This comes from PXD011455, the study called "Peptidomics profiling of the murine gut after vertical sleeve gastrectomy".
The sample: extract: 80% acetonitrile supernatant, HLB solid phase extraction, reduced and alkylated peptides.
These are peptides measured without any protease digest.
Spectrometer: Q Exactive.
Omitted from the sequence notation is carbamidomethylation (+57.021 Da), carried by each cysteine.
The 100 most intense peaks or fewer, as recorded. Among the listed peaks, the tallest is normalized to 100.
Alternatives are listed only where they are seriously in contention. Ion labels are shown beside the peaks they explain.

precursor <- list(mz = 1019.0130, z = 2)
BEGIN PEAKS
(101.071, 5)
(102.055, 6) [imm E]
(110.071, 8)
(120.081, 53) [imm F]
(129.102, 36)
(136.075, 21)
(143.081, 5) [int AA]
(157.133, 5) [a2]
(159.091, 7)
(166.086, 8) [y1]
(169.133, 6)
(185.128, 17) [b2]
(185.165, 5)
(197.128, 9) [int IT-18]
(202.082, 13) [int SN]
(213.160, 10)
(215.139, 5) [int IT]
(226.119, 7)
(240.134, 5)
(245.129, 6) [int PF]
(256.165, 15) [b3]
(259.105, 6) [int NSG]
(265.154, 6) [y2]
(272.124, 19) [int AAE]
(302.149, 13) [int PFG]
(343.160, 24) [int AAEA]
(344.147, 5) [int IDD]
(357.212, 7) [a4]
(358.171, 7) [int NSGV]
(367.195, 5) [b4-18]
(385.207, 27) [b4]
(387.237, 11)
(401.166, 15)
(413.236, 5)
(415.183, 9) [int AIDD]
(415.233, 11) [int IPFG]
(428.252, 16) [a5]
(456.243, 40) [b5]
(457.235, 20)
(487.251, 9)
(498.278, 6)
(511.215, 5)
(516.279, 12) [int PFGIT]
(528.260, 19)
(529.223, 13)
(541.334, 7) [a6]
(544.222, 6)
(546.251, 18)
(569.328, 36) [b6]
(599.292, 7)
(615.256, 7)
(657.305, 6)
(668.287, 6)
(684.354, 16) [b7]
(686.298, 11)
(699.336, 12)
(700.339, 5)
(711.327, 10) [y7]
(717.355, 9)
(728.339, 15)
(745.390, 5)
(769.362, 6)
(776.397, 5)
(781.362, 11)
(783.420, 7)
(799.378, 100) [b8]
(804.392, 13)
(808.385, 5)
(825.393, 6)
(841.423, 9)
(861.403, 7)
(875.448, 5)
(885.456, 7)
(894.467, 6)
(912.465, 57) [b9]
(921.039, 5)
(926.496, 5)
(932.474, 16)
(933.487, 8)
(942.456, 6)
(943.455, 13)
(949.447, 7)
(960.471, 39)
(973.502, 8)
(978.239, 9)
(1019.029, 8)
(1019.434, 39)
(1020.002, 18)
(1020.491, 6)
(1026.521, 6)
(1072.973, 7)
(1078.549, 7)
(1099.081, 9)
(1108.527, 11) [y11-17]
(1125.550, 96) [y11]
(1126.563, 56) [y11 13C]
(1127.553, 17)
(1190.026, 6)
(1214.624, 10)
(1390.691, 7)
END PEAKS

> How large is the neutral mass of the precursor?
Multiplying (m/z − 1.00728) by 2 gives a neutral mass of 2036.011 Da.

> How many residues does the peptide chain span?
Peptide length = 20 residues.

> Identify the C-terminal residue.
Phenylalanine, written F.

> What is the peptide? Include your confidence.
LAAEAIDDIPFGITSNSGVF
Conf.: secure
Also possible: none